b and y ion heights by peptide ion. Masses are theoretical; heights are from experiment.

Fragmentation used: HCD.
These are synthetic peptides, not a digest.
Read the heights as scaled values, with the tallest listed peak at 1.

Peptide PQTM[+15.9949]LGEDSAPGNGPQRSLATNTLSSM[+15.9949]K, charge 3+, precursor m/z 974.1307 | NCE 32
147.113	0.20 = y1
226.119	1.00 = b2
294.148	0.22 = y2
327.166	0.49 = b3
381.180	0.17 = y3
468.212	0.34 = y4
474.202	0.31 = b4
581.296	0.09 = y5
587.286	0.19 = b5
682.344	0.09 = y6
796.387	0.22 = y7
888.377	0.10 = b8
897.435	0.18 = y8
937.973	0.29 = y18(2+)
968.472	0.32 = y9
973.492	0.08 = y19(2+)
1017.008	0.16 = y20(2+)
1046.446	0.08 = b10
1074.521	0.09 = y21(2+)
1167.553	0.21 = y23(2+)
1224.095	0.10 = y24(2+)

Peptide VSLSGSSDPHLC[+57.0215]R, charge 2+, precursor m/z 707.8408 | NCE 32
175.119	0.11 = y1
187.108	0.13 = b2
300.192	0.04 = b3
335.150	0.14 = y2
387.224	0.03 = b4
448.234	0.09 = y3
514.733	0.08 = y9(2+)
558.249	0.29 = y10(2+)
585.293	0.04 = y4
614.791	0.11 = y11(2+)
658.307	0.12 = y12(2+)
682.345	1.00 = y5
733.336	0.03 = b8
797.372	0.05 = y6
884.404	0.13 = y7
971.436	0.09 = y8
1028.458	0.35 = y9
1115.490	0.46 = y10
1228.574	0.07 = y11
1315.606	0.04 = y12

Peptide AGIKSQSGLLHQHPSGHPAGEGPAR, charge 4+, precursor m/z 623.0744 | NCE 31
175.119	0.09 = y1
377.696	1.00 = y8(2+)
400.230	0.14 = y4
446.225	0.07 = y9(2+)
512.247	0.11 = y15(3+)
529.273	0.06 = y5
546.812	0.09 = b11(2+)
566.778	0.33 = y12(2+)
579.304	0.26 = b17(3+)
586.294	0.45 = y6
610.841	0.10 = b12(2+)
635.308	0.25 = y13(2+)
635.654	0.21 = y19(3+)
657.331	0.25 = y7
679.370	0.16 = b13(2+)
697.356	0.07 = b21(3+)
699.337	0.11 = y14(2+)
707.351	0.46 = y21(3+)
750.049	0.11 = y22(3+)
754.384	0.53 = y8
767.867	0.13 = y15(2+)
772.393	0.07 = b24(3+)
799.924	0.09 = b16(2+)
842.473	0.07 = b9
868.453	0.59 = b17(2+)
955.557	0.10 = b10